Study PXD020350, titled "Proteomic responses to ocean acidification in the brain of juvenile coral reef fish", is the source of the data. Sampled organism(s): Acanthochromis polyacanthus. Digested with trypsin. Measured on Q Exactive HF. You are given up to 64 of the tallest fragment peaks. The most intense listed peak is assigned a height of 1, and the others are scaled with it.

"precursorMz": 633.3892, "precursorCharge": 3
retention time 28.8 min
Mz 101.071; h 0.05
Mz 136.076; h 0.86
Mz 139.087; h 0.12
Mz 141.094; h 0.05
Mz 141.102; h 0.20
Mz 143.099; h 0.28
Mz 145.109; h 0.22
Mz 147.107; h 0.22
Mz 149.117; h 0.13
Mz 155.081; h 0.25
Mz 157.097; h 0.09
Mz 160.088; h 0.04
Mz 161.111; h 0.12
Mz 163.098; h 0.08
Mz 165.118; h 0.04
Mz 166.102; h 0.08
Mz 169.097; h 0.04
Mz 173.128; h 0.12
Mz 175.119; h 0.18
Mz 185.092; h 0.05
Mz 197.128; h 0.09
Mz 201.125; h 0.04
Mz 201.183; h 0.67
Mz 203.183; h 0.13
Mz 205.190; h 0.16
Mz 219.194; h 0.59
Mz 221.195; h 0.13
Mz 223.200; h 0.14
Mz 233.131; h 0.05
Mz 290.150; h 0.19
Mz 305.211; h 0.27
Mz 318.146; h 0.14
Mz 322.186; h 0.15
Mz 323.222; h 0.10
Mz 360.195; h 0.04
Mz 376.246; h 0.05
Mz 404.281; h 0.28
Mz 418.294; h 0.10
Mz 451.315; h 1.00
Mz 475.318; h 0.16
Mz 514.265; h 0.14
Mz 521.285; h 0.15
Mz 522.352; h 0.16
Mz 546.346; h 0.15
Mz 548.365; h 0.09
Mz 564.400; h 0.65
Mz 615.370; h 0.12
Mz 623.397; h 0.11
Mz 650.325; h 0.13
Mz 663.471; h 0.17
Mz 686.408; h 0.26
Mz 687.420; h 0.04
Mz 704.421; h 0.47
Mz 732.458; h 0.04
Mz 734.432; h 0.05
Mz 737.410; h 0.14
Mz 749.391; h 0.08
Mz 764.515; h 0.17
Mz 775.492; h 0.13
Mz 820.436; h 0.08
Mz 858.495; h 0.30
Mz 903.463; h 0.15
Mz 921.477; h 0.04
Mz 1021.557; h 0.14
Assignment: (itraq8)-VAASAPGYLTVIK(itraq8)
Confidence in the match: 0.99
Calculated monoisotopic mass: 1897.1498 Da; Bonds covered: 10 of 12; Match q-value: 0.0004; Protein match: Carboxypeptidase E (A0A3Q1F3A8); Taxon: Acanthochromis polyacanthus; Observed mass: 1897.146 Da
Ions assigned: 451.315: y1; 136.076: imm. Y; 564.400: y2; 704.421: b5; 858.495: b7; 404.281: b1; 305.211: whole tag; 686.408: b5-18; 155.081: internal PG; 141.102: internal AP-28; 764.515: y4; 663.471: y3; 475.318: b2; 546.346: b3; 318.146: internal PGY; 1021.557: b8; 615.370: b4-18; 169.097: internal AP